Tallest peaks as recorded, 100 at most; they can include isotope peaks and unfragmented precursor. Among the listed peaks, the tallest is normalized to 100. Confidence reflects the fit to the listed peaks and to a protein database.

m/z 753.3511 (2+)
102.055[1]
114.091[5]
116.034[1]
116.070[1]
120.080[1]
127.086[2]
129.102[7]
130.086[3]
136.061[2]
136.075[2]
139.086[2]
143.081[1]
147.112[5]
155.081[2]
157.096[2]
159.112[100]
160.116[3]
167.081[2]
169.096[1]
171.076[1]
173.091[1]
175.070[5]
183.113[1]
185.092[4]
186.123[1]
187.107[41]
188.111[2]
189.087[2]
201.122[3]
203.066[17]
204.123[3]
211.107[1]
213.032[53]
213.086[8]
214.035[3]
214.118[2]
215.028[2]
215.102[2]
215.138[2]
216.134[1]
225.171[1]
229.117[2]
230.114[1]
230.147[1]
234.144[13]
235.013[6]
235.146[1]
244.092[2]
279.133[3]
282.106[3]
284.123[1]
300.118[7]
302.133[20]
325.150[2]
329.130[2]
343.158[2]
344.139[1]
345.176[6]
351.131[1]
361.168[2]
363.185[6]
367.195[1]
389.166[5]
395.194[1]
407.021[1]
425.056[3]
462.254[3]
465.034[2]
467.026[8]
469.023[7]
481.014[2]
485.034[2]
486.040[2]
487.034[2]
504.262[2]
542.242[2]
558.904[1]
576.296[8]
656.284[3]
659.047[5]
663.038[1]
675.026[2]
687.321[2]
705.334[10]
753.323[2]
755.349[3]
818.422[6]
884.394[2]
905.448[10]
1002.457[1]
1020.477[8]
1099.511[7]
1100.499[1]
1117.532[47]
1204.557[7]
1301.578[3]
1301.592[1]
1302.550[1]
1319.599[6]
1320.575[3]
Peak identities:
102.055 → imm E
129.102 → y1-H2O
130.086 → y1-NH3
147.112 → y1
157.096 → int. SP-CO
159.112 → a2
160.116 → a2 isotope
167.081 → int. SP-H2O
169.096 → b2-H2O
175.070 → int. DS-CO
183.113 → int. SL-H2O
185.092 → int. SP
186.123 → int. NV-CO
187.107 → b2
188.111 → b2 isotope
201.122 → int. SL
203.066 → int. DS
211.107 → int. VE-H2O
213.086 → int. PD
214.118 → int. NV
215.102 → int. VD
216.134 → y2-H2O
229.117 → int. VE
234.144 → y2
235.146 → y2 isotope
244.092 → int. EN
282.106 → int. DSP-H2O
284.123 → b3-H2O
300.118 → int. DSP
302.133 → b3
325.150 → int. ENV-H2O
343.158 → int. ENV
345.176 → y3-H2O
361.168 → a4
363.185 → y3
389.166 → b4
462.254 → y4
542.242 → int. PDSLE
576.296 → y5
656.284 → int. PDSLEN
687.321 → y6-H2O
705.334 → y6
818.422 → y7
905.448 → y8
1020.477 → y9
1099.511 → y10-H2O
1100.499 → y10-NH3
1117.532 → y10
1204.557 → y11
1301.578 → y12-H2O
1302.550 → y12-NH3
1319.599 → y12
Best match: SVDSPDSLENVESK 0.99
Mass error: -1.1 ppm | Bonds covered: 12 of 13 | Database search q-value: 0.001 | Protein match: GTP-binding protein RHO3 (DASC09_061650, A0AAV5QWJ6) | Location: 92-105 | Order not fixed by the main ion series: S1-V2

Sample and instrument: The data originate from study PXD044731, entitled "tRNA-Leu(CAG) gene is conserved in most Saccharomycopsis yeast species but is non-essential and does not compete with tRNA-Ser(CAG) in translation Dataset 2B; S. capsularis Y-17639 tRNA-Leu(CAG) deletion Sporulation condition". Sample source (organism): Saccharomycopsis capsularis. Conditions of this sample: strain: NRRL Y-17639; genotype: tRNA-Leu(CAG) deletion; material: cells; treatment: sporulation condition; medium: YM agar; time: 24 days at 25 °C. Protein digestion was performed with trypsin. These spectra were measured on Q Exactive. Peaks come from MaxQuant's processed lists, in which most multiply charged fragments are given as 1+.